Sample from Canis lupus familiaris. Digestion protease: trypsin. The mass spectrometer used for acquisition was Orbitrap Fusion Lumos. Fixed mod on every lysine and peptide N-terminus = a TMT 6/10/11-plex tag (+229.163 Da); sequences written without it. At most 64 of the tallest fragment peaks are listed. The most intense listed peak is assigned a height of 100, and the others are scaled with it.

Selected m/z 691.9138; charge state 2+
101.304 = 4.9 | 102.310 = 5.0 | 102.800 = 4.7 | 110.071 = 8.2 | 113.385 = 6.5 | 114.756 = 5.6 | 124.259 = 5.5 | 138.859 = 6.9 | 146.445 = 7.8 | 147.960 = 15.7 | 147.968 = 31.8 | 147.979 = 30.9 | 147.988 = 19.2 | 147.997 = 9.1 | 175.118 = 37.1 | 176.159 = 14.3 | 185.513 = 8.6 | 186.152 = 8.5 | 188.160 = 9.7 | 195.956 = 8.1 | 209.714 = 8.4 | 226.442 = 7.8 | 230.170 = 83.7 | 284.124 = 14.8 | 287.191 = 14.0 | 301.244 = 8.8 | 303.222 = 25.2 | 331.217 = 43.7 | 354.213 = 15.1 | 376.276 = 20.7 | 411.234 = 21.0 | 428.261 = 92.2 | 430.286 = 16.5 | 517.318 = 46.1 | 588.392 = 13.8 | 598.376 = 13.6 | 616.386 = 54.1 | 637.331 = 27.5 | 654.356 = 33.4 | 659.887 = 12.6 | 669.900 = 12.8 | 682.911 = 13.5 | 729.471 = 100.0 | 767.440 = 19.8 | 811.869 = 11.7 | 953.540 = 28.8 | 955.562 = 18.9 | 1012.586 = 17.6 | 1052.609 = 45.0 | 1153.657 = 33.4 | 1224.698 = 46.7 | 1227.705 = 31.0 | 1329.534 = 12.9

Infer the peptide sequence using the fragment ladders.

The precursor's neutral mass is 1381.813 Da, given m/z 691.9138 and charge 2+.

y ions: C-terminus first, starting mass water plus a proton (19.018):
y1 175.118: +156.100 = R
y 428.261: +253.143 = a gap (could be P + R, in either order)
y 654.356: +226.095 = a gap (could be E + P, in either order)
y 767.440: +113.084 = L/I
y 953.540: +186.100 = a gap (could be S + V, in either order)
y 1052.609: +99.069 = V
Remainder from the last y ion to MH+: 330.21 = T with the terminal +229.16

b ions, from the N-terminus, starting at a proton (1.007):
b1 331.217: +330.210 = T with the terminal +229.16
b2 430.286: +99.069 = V
b3 517.318: +87.032 = S
b4 616.386: +99.068 = V
b5 729.471: +113.085 = L/I
b7 955.562: +226.091 = a gap (could be E + P, in either order)
b8 1012.586: +57.024 = G
From the final b ion to the whole peptide (MH+ minus water): 352.22 = an open gap

b 1012.586 plus y 175.118 differs from the neutral mass plus two protons by 196.12 = a gap (could be P + V, in either order)

Partial sequence: TVSVL<226.091>G<196.12>R. Each L may be isoleucine.

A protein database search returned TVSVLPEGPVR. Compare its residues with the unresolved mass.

226.091 = PE (calculated 226.095)
196.12 = PV (calculated 196.121)
Calculated mass 1381.813 Da; observed 1381.813 Da.

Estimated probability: 99%
Ion assignments:
  175.118 y1
  230.170 tag ion
  284.124 internal PEG
  303.222 a1
  331.217 b1
  354.213 y3-NH3
  411.234 y4-NH3
  428.261 y4
  430.286 b2
  517.318 b3
  588.392 a4
  598.376 b4-H2O
  616.386 b4
  637.331 y6-NH3
  654.356 y6
  682.911 precursor-H2O^2+
  729.471 b5
  767.440 y7
  953.540 y9
  955.562 b7
  1012.586 b8
  1052.609 y10